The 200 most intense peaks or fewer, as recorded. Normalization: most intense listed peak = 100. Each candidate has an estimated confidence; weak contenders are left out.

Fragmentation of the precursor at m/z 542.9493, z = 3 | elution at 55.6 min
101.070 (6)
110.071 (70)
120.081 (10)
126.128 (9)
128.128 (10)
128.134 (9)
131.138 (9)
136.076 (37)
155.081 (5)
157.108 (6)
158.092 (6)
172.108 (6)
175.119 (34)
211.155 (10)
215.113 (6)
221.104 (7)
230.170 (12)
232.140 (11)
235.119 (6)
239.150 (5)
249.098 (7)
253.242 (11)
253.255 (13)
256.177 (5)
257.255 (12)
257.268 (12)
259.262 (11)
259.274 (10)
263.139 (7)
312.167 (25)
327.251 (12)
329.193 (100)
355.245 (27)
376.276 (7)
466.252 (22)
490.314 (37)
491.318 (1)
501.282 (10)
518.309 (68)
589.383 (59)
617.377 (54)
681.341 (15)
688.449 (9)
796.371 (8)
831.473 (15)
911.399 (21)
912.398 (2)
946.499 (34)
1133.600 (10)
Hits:
- RVVYVVDDSQHPGR 99%
Modifications: none
Chemical formula: C70H111N23O22
Intensity explained: 85%
Cleavages seen: 11 of 13
From protein: Uncharacterized protein (MGAL_10B021717, A0A8B6FP69)
Species: Mytilus galloprovincialis
Precursor neutral mass: 1625.826 Da
Order not fixed by the main ion series: R1-V2, S9-Q10
Fragment matches:
101.07,Imm-Q
110.07,Imm-H
120.08,b2-NH3 2+
126.13,reporter
128.13,reporter
128.13,reporter
131.14,reporter
136.08,Imm-Y
155.08,int PG
157.11,y1-H2O
158.09,y1-NH3
175.12,y1
215.11,y2-NH3
232.14,y2
235.12,int HP
239.15,b2-NH3
256.18,b2
263.14,int VY
312.17,y3-NH3
327.25,a3
329.19,y3
355.25,b3
466.25,y4
490.31,a4
491.32,a4 13C
501.28,b4-NH3
518.31,b4
589.38,a5
617.38,b5
681.34,y6
796.37,y7
831.47,b7
911.40,y8
912.40,y8 13C
946.50,b8

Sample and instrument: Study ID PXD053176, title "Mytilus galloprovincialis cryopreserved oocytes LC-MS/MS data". Taxonomy: Mytilus galloprovincialis. Experimental condition: material: oocytes; multiplexed conditions: seawater control, DMSO 1.5 M, ethylene glycol 1.5 M, each cryoprotectant with flash freezing or monitored slow freezing; fraction: 1. Protein digestion was performed with trypsin. Data acquired on LTQ Orbitrap Elite.